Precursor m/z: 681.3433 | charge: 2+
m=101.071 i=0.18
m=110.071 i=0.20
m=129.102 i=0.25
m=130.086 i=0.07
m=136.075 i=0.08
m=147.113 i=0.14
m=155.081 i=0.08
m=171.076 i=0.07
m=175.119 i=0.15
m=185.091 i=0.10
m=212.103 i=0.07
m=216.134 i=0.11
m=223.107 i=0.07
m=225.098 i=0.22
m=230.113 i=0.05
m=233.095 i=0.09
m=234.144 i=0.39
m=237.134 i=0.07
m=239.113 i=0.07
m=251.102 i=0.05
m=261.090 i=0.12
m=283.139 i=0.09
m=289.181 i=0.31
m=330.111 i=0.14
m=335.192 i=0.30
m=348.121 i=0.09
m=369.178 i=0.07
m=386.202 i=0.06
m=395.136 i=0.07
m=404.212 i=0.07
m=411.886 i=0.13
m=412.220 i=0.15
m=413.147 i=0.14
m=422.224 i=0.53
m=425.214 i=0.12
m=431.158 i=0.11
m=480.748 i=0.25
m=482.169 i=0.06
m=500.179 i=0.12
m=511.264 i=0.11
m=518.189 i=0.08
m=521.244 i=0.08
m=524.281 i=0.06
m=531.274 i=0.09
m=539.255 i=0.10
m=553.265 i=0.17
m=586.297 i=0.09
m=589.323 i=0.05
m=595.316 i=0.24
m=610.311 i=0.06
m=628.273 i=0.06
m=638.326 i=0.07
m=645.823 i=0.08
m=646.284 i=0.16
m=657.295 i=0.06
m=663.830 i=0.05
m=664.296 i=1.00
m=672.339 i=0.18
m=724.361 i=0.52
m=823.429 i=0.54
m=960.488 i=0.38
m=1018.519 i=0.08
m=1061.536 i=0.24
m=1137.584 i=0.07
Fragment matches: {"175.119": "y1", "425.214": "y3", "524.281": "y4", "595.316": "y5", "724.361": "y6", "823.429": "y7", "412.220": "y7 2+", "960.488": "y8", "480.748": "y8 2+", "1061.536": "y9", "531.274": "y9 2+", "645.823": "y11 2+", "539.255": "b5", "638.326": "b6", "586.297": "y10-H2O 2+", "155.081": "b2-H2O", "283.139": "b3-H2O", "521.244": "b5-H2O", "511.264": "a5", "672.339": "prec-H2O 2+", "101.071": "imm(Q)", "110.071": "imm(H)", "136.075": "imm(Y)"}
Possible identities: {"ATQTHVEAVYSR": 0.99}
Mods: none
Bonds covered: 9 of 11
Taxon: Homo sapiens
Neutral mass: 1360.672 Da

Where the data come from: The sample was sourced from Homo sapiens. The sample: strain: VCaP; material: prostate cancer cell line. Proteins were cut into peptides with trypsin. Mass spectrometer Q Exactive Plus, fragmentation HCD.